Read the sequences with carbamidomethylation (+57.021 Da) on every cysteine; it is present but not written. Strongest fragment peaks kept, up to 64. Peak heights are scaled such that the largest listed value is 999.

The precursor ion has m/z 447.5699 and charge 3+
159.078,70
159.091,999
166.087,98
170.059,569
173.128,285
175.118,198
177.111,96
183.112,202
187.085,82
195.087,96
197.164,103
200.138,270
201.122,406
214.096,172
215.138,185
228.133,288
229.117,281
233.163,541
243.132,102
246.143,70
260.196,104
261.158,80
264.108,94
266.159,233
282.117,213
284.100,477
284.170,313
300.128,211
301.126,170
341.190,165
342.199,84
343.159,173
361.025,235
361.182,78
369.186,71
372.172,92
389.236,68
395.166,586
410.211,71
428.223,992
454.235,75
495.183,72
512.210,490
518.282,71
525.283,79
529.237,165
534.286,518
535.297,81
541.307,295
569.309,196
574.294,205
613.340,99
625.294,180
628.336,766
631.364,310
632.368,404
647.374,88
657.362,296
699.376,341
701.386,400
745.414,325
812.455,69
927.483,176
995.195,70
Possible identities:
1. WNLDLASISGHK 0.99
Modified residues: none; Elemental formula: C60H93N17O18; Mass error: -0.4 ppm; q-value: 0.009; Precursor neutral mass: 1339.688 Da; Cleavage: one end was not made by the enzyme
Fragment annotation: immonium W at 159.091; y4 at 428.223; y6 at 628.336; b4-NH3 at 512.210; b2-NH3 at 284.100; y7 at 699.376; y2 at 284.170; y5 at 541.307; y2-H2O at 266.159; internal-SGH at 282.117; b5-NH3 at 625.294; y9 at 927.483; internal-NLD at 343.159; b2 at 301.126; b4 at 529.237; y3 at 341.190; internal-SGH-H2O at 264.108; internal-LDL at 342.199; y4-H2O at 410.211; y8 at 812.455

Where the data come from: The proteins were cleaved with trypsin. Instrument for these spectra: Q Exactive.